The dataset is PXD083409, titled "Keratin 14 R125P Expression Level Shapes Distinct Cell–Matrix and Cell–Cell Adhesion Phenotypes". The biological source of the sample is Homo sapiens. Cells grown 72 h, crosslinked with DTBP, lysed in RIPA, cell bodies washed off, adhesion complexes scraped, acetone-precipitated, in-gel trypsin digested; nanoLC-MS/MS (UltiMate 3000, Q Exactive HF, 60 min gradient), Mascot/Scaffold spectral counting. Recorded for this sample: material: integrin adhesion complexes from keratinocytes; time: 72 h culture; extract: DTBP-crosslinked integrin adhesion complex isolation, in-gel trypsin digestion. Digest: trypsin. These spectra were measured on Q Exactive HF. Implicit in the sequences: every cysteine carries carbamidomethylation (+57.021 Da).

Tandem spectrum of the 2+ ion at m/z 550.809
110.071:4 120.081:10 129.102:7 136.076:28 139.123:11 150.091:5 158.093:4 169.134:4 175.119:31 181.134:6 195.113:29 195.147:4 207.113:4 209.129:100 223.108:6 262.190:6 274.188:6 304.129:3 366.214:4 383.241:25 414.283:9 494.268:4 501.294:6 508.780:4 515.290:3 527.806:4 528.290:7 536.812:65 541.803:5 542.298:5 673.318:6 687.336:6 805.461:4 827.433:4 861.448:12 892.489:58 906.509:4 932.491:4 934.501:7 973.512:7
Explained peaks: nothing assigned
Sequence: not identified
Measured neutral mass: 1099.603 Da